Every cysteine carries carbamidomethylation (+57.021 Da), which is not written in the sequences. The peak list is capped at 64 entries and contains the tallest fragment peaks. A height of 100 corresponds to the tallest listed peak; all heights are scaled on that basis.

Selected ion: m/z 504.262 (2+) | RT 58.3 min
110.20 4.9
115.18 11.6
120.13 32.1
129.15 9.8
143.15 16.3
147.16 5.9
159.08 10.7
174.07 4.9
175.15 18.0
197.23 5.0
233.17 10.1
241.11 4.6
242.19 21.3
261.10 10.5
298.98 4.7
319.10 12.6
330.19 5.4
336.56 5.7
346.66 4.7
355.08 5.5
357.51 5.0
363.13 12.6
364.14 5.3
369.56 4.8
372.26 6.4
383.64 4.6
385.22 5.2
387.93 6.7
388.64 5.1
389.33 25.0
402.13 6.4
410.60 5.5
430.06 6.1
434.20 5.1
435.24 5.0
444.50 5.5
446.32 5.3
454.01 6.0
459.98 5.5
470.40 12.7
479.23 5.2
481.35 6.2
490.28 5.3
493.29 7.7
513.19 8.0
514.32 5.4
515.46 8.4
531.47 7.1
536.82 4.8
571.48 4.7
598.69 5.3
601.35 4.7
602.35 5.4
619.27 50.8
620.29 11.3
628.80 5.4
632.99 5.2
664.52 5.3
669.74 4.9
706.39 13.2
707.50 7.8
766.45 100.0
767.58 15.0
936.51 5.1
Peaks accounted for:
175.15,y(1)
389.33,y(3)
766.45,y(6)
936.51,y(8)
129.15,b(2)
242.19,b(3)
602.35,y(5)-NH3
619.27,y(5) or b(6)
120.13,immonium F
767.58,y(6) isotope
Rank 1: AGIFDDTLR - 99%
Modified residues: none
Formula: C44H70N12O15
Matched intensity: 43%
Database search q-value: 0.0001
Source protein: Lysine--tRNA ligase (lysS, A0A2N9AQG4)
Residues: 172-180
Protein's organism: Methylorubrum extorquens
Measured neutral mass: 1006.509 Da

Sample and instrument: Taxon: Methylorubrum extorquens PA1. Sample details: strain: PA1; material: bacterial cells. The proteins had been digested by trypsin. Instrument: Orbitrap Fusion, HCD. Fragment masses are of low resolution, good to about 0.5 m/z.